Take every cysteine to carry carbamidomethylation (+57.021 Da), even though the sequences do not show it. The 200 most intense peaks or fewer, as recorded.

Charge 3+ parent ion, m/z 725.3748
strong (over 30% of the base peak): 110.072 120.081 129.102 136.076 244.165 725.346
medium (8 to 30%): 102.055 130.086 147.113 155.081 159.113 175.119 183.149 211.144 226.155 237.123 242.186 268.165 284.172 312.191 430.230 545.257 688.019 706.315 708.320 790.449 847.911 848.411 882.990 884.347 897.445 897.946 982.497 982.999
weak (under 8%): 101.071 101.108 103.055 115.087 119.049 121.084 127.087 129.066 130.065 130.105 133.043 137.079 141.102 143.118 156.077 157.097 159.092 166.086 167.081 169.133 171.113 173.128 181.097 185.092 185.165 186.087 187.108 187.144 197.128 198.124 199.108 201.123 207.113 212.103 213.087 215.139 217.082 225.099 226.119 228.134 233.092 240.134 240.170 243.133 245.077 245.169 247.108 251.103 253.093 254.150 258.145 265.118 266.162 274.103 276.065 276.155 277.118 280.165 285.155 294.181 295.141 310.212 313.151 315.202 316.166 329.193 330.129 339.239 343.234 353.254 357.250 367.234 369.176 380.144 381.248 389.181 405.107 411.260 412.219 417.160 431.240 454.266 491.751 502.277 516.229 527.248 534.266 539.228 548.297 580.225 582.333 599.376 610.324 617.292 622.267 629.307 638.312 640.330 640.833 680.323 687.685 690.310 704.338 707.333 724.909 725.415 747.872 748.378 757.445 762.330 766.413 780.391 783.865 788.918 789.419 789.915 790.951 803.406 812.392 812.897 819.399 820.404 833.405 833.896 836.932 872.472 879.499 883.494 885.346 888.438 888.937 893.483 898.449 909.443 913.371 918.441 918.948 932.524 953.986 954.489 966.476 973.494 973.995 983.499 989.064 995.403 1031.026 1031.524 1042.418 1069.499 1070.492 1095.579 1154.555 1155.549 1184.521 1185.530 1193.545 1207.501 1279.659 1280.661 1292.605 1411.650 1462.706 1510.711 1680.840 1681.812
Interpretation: LPGIVAEGRSDLYVSDAFHK (90%)
Molecular formula: C98H152N26O30
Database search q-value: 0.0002
Protein match: Antithrombin-III (SERPINC1, P41361)
Residues: 384-403
Protein's organism: Bos taurus
Measured neutral mass: 2173.103 Da
Ion assignments: 147.113 = y1; 284.172 = y2; 431.240 = y3; 502.277 = y4; 704.338 = y6; 803.406 = y7; 966.476 = y8; 747.872 = y13 2+; 812.392 = y14 2+; 847.911 = y15 2+; 897.445 = y16 2+; 953.986 = y17 2+; 982.497 = y18 2+; 1031.026 = y19 2+; 687.685 = y19 3+; 211.144 = b2; 268.165 = b3; 381.248 = b4; 1095.579 = b11; 548.297 = b11 2+; 836.932 = b16 2+; 129.102 = y1-H2O; 130.086 = y1-NH3; 266.162 = y2-H2O; 888.438 = y16-H2O 2+; 973.494 = y18-H2O 2+; 183.149 = a2; 240.170 = a3; 353.254 = a4; 274.103 = int SDA; 367.234 = int PGIV; 101.108 = imm(K); 102.055 = imm(E); 110.072 = imm(H); 120.081 = imm(F); 136.076 = imm(Y); 121.084 = imm(F) isotope; 130.105 = y1-H2O isotope; 137.079 = imm(Y) isotope; 688.019 = y19 3+ isotope; 748.378 = y13 2+ isotope; 812.897 = y14 2+ isotope; 848.411 = y15 2+ isotope; 888.937 = y16-H2O 2+ isotope; 897.946 = y16 2+ isotope; 898.449 = y16 2+ 2nd isotope; 954.489 = y17 2+ isotope; 973.995 = y18-H2O 2+ isotope; 982.999 = y18 2+ isotope; 983.499 = y18 2+ 2nd isotope; 1031.524 = y19 2+ isotope

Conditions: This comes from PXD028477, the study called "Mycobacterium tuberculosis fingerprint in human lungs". The study covers Homo sapiens and Mycobacterium tuberculosis H37Rv. Experimental condition: material: exhaled breath condensate; extract: total protein, trypsin digest. Digested with trypsin. The measurements were made on Q Exactive HF-X.